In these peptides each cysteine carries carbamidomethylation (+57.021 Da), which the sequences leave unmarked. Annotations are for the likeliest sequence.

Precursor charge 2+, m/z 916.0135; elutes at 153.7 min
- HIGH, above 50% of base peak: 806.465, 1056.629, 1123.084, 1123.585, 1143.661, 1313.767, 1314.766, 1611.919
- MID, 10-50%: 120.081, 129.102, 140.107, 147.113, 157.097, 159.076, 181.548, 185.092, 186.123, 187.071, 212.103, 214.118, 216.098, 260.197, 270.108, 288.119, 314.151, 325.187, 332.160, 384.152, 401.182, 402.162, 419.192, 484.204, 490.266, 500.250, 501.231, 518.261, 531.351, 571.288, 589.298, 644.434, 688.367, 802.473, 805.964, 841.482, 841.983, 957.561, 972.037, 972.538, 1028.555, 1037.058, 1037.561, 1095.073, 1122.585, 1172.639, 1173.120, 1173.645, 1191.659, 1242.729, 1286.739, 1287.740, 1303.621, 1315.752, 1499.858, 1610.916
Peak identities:
- y1, 147.113
- y2, 260.197
- y4, 531.351
- y5, 644.434
- y9, 1056.629
- y10, 1143.661
- y11, 1242.729
- y12, 1313.767
- y14, 1499.858
- b2, 185.092
- b3, 332.160
- b4, 419.192
- b5, 518.261
- b6, 589.298
- b7, 688.367
- y1-18, 129.102
- b3-18, 314.151
- b4-18, 401.182
- b5-18, 500.250
- b6-18, 571.288
- a2, 157.097
- a5, 490.266
- imm. F, 120.081
- y12+i, 1314.766
Interpretation: SPFSVAVSPSLDLSK(prop)IK [90%]
Elemental formula: C84H139N19O26 | Theoretical neutral mass: 1830.0139 Da | Error: -0.8 ppm | Matched intensity: 41% | Cleavages seen: 11 of 16 | Organism: Homo sapiens | Measured neutral mass: 1830.012 Da | Stretches of unproven order: S1-P2, P9-D12, S14-K15

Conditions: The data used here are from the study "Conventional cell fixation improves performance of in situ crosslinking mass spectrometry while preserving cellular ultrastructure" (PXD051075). The study's record names Escherichia coli and Homo sapiens. Conditions of this sample: strain: A549; material: cells; treatment: 4% formaldehyde fixation; dose: 1 mM labeling reagent; time: 30 min labeling; medium: Ham's F-12K with 10% FBS. Digestion: trypsin. The instrument in this experiment was Orbitrap Eclipse; ions were fragmented by HCD.